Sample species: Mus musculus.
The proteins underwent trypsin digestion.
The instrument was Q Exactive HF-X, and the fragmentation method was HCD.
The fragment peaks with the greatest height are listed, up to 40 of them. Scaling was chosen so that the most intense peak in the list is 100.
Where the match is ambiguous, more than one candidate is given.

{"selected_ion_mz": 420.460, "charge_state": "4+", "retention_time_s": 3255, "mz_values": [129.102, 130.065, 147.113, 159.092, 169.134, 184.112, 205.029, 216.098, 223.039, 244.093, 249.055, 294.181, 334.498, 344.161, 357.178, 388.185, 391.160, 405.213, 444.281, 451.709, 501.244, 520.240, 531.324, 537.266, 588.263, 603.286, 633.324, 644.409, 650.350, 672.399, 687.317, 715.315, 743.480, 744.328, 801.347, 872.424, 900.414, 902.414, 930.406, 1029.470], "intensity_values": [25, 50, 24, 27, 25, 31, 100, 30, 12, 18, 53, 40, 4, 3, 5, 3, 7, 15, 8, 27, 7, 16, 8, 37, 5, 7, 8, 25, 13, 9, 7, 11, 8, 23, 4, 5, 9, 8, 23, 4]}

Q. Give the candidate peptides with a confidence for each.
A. SQQERDWVLNEFK
How sure: 99%

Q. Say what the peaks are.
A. 129.102 -> y(1)-18 | 147.113 -> y(1) | 159.092 -> imm. W | 216.098 -> b(2) | 294.181 -> y(2) | 357.178 -> internal-LNE | 391.160 -> internal-NEF | 405.213 -> y(3)-18 | 520.240 -> y(4)-17 | 537.266 -> y(4) | 633.324 -> y(5)-17 | 650.350 -> y(5) | 744.328 -> b(6) | 902.414 -> a(7) | 930.406 -> b(7) | 1029.470 -> b(8)

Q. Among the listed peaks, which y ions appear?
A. y1, y2, y4 and y5.

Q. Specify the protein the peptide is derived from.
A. Probable ATP-dependent RNA helicase DDX5 (Ddx5, Q61656), residues 376 to 388.

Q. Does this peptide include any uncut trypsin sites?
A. The number of missed sites is 1: after R5.

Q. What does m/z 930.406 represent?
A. m/z 930.406 is identified as b(7), representing the first 7 residues (SQQERDW), charge 1+.